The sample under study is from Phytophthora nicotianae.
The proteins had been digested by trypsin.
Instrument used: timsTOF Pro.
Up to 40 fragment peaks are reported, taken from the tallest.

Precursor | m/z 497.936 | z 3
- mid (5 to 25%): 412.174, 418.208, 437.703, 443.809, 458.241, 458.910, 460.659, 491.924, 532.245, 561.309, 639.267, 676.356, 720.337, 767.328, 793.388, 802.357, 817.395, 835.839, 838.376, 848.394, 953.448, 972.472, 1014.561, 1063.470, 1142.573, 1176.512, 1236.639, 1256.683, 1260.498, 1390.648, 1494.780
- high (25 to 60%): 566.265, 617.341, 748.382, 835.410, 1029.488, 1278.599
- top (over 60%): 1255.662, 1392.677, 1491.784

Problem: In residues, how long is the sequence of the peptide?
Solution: It has 14 residues.

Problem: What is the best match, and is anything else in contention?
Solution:
1. VHLIGHSMGGQTVR | 0.99

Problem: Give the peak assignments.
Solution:
  1255.662 y12
  1491.784 precursor
  617.341 y6
  748.382 y7
  835.410 y8
  1029.488 y10
  1142.573 y11
  491.924 precursor-H2O+++
  972.472 y9
  418.208 y8++
  817.395 y8-H2O

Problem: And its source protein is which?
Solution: Lipase (AM587_10003767, W2GWB4), residues 132 to 145.

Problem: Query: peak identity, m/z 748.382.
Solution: m/z 748.382 is due to y7, that is, the last 7 residues (MGGQTVR), charge 1+.

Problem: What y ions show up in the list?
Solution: y6, y7, y8, y9, y10, y11 and y12.

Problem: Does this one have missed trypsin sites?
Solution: No site was missed.